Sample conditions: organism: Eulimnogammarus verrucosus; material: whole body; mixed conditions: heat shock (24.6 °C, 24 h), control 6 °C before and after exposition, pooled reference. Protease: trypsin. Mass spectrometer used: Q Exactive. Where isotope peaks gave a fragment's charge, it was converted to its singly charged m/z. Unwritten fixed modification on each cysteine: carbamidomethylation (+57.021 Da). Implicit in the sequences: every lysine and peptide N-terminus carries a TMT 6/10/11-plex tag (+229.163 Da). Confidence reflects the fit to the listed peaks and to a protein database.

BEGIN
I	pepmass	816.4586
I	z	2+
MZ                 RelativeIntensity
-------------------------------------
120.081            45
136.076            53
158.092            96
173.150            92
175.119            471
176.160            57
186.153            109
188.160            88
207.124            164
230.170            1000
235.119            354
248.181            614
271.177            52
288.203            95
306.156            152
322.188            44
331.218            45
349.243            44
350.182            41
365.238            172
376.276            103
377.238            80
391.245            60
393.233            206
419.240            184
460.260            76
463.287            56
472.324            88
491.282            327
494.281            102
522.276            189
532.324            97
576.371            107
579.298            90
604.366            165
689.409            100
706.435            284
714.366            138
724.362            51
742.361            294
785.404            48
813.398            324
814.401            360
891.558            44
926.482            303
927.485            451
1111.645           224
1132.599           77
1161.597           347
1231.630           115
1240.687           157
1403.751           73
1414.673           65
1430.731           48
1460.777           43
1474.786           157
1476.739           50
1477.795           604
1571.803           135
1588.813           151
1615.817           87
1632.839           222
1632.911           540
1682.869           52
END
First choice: YEGYALPHAILR, probability 0.99
Mods: only the fixed ones | Molecular formula: C74[13C]4H119N18[15N]O19 | Share of listed intensity explained: 42% | Bond coverage: 10 of 11 | Observed mass: 1630.903 Da | Peptide ends: one end was not made by the enzyme
Fragment assignments: 230.170 is cleaved tag | 175.119 is y1+ | 813.398 is b5+ | 926.482 is b6+ | 742.361 is b4+ | 706.435 is y6+ | 393.233 is b1+ | 522.276 is b2+ | 419.240 is int ALPH | 365.238 is a1+ | 306.156 is int PHA | 714.366 is a4+ | 1231.630 is b9+ | 494.281 is a2+ | 689.409 is y6-NH3+ | 532.324 is int PHAIL | 158.092 is y1-NH3+ | 288.203 is y2+ | 579.298 is b3+ | 472.324 is y4+ | 136.076 is immonium Y | 271.177 is y2-NH3+ | 785.404 is a5+ | 322.188 is int HAI